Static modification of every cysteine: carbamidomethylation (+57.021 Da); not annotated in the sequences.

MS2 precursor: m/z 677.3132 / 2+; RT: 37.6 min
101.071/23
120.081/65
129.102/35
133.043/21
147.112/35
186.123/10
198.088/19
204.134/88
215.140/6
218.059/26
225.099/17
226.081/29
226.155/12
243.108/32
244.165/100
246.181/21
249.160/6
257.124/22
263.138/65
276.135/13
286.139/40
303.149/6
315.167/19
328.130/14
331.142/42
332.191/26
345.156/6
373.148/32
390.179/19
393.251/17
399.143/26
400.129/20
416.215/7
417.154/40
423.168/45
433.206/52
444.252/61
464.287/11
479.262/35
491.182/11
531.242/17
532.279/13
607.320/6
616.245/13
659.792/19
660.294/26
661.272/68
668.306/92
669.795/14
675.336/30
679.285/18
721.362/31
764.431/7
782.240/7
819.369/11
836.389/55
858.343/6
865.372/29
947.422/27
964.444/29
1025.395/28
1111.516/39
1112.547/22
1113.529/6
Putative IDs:
1. QNFQDNQFQGK (confidence 99%)
Modified residues: none | Calculated monoisotopic mass: 1352.6109 Da | Intensity explained: 43% | Bond coverage: 9 of 10 | From protein: Neutrophil gelatinase-associated lipocalin (LCN2, P80188) | Protein positions: 40-50 | Organism: Homo sapiens | Precursor neutral mass: 1352.612 Da | Peptide ends: one end was not made by the enzyme | Order not shown by the fragments: Q1-N2
Assigned peaks:
mz,ion
101.071,a1
120.081,F immonium
129.102,y1-H2O
147.112,y1
186.123,y2-H2O
204.134,y2
225.099,b2-H2O
226.081,b2-NH3
243.108,b2
276.135,int FQ
315.167,y3-NH3
332.191,y3
373.148,b3-NH3
390.179,b3
479.262,y4
607.320,y5
668.306,prec-H2O++
721.362,y6
819.369,y7-NH3
836.389,y7
858.343,b7-NH3
947.422,y8-NH3
964.444,y8
1111.516,y9

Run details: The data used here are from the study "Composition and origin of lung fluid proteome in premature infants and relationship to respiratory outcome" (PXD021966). Biological source: Homo sapiens. Global proteomics of tracheal aspirate and plasma from intubated extremely premature infants with lung injury, to find the composition and origin of lung fluid proteins and candidate biomarkers of later respiratory outcome. This deposit contains tracheal aspirate and plasma runs from different infants. Conditions of this sample: material: tracheal aspirate; clinical group: intubated premature infant with lung injury. The protein sample was treated with trypsin for digestion. The peptide ions were fragmented by HCD; the mass spectrometer was Q Exactive.